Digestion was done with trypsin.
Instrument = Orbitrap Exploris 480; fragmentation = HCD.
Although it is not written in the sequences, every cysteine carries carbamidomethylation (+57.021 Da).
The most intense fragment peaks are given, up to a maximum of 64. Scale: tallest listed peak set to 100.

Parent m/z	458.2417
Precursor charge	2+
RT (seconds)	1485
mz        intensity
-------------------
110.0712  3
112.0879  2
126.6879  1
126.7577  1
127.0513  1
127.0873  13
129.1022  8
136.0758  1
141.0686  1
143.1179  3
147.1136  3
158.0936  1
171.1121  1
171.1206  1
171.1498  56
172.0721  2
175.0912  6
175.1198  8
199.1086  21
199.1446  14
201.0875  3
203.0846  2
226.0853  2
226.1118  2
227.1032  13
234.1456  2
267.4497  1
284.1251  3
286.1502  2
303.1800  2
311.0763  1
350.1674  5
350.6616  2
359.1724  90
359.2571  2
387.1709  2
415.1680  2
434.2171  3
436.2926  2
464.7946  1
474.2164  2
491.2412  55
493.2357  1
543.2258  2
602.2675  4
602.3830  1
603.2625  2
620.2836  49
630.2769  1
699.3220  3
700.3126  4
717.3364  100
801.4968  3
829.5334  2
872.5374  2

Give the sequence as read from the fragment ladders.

The precursor at m/z 458.2417 with charge 2+ has a neutral mass of 914.469 Da.

y ions read from the C-terminal end; the starting point is water plus a proton (19.018):
y1 175.1198: +156.1020 = R
y2 303.1800: +128.0602 = Q
y3 434.2171: +131.0371 = M
y4 491.2412: +57.0241 = G
y5 620.2836: +129.0424 = E
y6 717.3364: +97.0528 = P
From the last y ion up to MH+: 198.14 = tentatively V + V

The steps fix <198.14>PEGMQR, where a mass stands for residues that they leave open.

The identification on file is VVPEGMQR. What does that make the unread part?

VV weighs 198.137, for the gap of 198.14.
Total: 914.464 Da calculated, 914.469 Da from the precursor.

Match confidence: 99%
Annotation: 717.3364 (y6), 359.1724 (y6^2+), 171.1498 (a2), 491.2412 (y4), 620.2836 (y5), 199.1086 (PE-28 internal), 199.1446 (b2), 227.1032 (PE internal), 175.1198 (y1), 350.1674 (y6-18^2+), 700.3126 (y6-17), 602.2675 (y5-18), 284.1251 (PEG internal), 434.2171 (y3), 699.3220 (y6-18), 303.1800 (y2), 603.2625 (y5-17), 415.1680 (PEGM internal), 474.2164 (y4-17), 286.1502 (y2-17), 350.6616 (y6-17^2+), 543.2258 (PEGMQ internal), 112.0879 (imm R-17), 158.0936 (y1-17)